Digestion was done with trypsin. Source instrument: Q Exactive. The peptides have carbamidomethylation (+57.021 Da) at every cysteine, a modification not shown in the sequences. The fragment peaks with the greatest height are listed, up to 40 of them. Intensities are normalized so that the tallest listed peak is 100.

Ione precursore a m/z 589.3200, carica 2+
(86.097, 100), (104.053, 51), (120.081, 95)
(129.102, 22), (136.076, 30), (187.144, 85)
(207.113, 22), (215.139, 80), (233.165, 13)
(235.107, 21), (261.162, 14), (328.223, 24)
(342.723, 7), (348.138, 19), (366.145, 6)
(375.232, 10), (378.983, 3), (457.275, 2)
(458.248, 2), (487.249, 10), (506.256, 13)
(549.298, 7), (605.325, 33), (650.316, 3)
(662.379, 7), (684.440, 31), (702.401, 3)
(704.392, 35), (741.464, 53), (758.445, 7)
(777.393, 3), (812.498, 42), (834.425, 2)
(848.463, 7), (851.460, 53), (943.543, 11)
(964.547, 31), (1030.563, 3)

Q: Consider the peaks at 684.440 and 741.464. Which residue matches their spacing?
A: It works out to 57.024, which fits glycine (G) (residue mass 57.021).

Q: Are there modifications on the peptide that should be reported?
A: None.

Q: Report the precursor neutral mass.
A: That works out to 1176.625 Da: (m/z − 1.00728) × 2.

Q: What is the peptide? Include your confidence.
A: FSMAGPVLSIR
Match probability: 99%

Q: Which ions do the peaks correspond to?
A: 375.23 (y3), 684.44 (y6), 342.72 (y6^2), 741.46 (y7), 812.50 (y8), 943.54 (y9), 1030.56 (y10), 235.11 (b2), 366.15 (b3), 348.14 (b3-H2O), 207.11 (a2), 86.10 (L/I immonium), 104.05 (M immonium), 120.08 (F immonium)
Likely interfering peptide: TLLFVVETTR [z=2] - 215.14 (b2), 328.22 (b3), 506.26 (y4), 605.33 (y5), 704.39 (y6), 851.46 (y7), 964.55 (y8)